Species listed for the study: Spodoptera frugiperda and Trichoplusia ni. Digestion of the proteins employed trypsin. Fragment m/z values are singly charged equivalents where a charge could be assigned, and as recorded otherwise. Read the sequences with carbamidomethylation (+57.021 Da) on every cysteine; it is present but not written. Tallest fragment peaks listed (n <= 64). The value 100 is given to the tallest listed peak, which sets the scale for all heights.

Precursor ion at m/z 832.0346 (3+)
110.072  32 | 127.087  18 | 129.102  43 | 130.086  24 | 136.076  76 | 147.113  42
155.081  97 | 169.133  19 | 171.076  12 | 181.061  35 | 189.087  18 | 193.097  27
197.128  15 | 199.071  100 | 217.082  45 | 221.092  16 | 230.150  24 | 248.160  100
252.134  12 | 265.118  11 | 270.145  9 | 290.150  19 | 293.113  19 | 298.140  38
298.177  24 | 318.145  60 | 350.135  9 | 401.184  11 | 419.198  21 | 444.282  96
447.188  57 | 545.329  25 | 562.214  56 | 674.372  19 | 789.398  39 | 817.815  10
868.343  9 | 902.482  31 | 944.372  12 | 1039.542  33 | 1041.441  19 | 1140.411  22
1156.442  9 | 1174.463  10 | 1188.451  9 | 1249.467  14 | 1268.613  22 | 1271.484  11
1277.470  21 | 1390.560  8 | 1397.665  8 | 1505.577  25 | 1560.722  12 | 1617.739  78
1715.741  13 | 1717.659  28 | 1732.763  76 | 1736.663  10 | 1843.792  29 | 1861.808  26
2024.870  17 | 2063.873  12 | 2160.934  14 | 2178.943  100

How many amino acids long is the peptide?
Its length is 22 residues.

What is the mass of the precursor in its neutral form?
The expression (m/z − 1.00728) × 3 evaluates to 2493.082 Da.

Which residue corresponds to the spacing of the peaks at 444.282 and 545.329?
Taking the difference yields 101.047, in agreement with threonine (T), residue mass 101.048.

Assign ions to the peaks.
y1+ (147.113), y2+ (248.160), y4+ (444.282), y5+ (545.329), y6+ (674.372), y7+ (789.398), y8+ (902.482), y9+ (1039.542), y11+ (1268.613), y12+ (1397.665), y13+ (1560.722), y14+ (1617.739), y15+ (1732.763), y16+ (1861.808), y17+ (2024.870), y18++ (1041.441), y19+ (2178.943), b2+ (217.082), y1-H2O+ (129.102), y1-NH3+ (130.086), y2-H2O+ (230.150), y15-NH3+ (1715.741), y16-H2O+ (1843.792), y18-H2O+ (2063.873), y19-H2O+ (2160.934), b2-H2O+ (199.071), b3-H2O+ (298.140), a2+ (189.087), internal PG-CO (127.087), internal PG (155.081), internal VP-CO (169.133), internal GY-CO (193.097), internal VP (197.128), internal GY (221.092), internal YE-CO (265.118), internal YE (293.113), internal TPV (298.177), internal PGY (318.145), internal GYE (350.135), internal PGYE (447.188), internal PGYEN(+0.98) (562.214), Imm-H (110.072), Imm-Y (136.076)

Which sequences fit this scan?
ESVPGYEN(+0.98)GYENDHLDETPVTK, 98%

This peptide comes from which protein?
Ero1-like protein isoform X1 (LOC118266760, A0A9R0D0L4, Spodoptera frugiperda), residues 117 to 138 (not unique: other genes encoding it, 1).

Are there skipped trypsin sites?
It has none.

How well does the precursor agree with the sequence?
The error is 0.0 ppm relative to the theoretical m/z of 832.0346.

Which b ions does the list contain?
b2.